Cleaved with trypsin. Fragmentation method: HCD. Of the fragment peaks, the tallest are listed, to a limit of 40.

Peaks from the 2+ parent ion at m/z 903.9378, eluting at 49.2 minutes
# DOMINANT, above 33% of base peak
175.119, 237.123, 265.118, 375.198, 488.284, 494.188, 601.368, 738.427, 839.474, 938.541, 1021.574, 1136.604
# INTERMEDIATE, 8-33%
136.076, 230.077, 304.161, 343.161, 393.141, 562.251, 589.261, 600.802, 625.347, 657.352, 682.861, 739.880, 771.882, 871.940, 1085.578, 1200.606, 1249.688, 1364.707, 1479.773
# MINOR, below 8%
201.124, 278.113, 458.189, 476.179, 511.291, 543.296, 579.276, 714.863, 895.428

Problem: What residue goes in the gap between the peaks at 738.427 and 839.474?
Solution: Gap of 101.047 observed, consistent with residue mass 101.048 for threonine (T).

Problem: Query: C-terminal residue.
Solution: The residue is arginine (R).

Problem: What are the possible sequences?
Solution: TYNDIDM(ox)VTHLLAER
Estimated confidence: 99%

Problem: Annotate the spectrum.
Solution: 136.076: immonium Y, 175.119: y1, 201.124: int. VT, 230.077: int. ND, 237.123: a2, 265.118: b2, 278.113: int. YN, 304.161: y2, 343.161: int. NDI, 375.198: y3, 393.141: int. YND, 458.189: int. NDID, 476.179: b4-18, 488.284: y4, 494.188: b4, 511.291: y9-64^2+, 543.296: y9^2+, 589.261: b5-18, 600.802: y10^2+, 601.368: y5, 625.347: y11-64^2+, 657.352: y11^2+, 682.861: y12-64^2+, 714.863: y12^2+, 738.427: y6, 739.880: y13-64^2+, 771.882: y13^2+, 839.474: y7, 871.940: prec-64^2+, 895.428: prec-17^2+, 938.541: y8, 1021.574: y9-64, 1085.578: y9, 1136.604: y10-64, 1200.606: y10, 1249.688: y11-64

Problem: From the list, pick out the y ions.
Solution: y1, y2, y3, y4, y5, y6, y7, y8, y9, y10, y11, y12 and y13.